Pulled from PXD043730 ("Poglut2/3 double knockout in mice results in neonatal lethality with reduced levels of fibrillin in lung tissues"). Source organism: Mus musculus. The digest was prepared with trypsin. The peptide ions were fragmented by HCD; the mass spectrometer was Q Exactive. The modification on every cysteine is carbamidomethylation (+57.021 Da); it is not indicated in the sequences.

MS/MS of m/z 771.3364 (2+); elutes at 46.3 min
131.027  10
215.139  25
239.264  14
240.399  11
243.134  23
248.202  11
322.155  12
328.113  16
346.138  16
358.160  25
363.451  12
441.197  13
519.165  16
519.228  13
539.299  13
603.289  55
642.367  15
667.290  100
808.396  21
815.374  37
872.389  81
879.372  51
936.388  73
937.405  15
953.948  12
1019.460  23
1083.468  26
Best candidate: LEDTFGPDPTM[+15.9949]M[+15.9949]R [firm, 99%]
Mass error: +2.9 ppm
Explained intensity: 74%
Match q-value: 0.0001
Protein: CCN family member 2 (Ccn2, P29268)
Organism: Mus musculus
Precursor neutral mass: 1540.658 Da
Assignments:
| m/z | ion |
|---|---|
| 322.16 | y2 +M[+15.9949]R |
| 667.29 | y5 +PTM[+15.9949] |
| 879.37 | y7 +PD |
| 936.39 | y8 +G |
| 1083.47 | y9 +F |
| 243.13 | b2 +LE |
| 358.16 | b3 +D |
| 603.29 | y5-CH4SO |
| 815.37 | y7-CH4SO |
| 872.39 | y8-CH4SO |
| 1019.46 | y9-CH4SO |
| 441.20 | b4-H2O |
| 215.14 | a2 |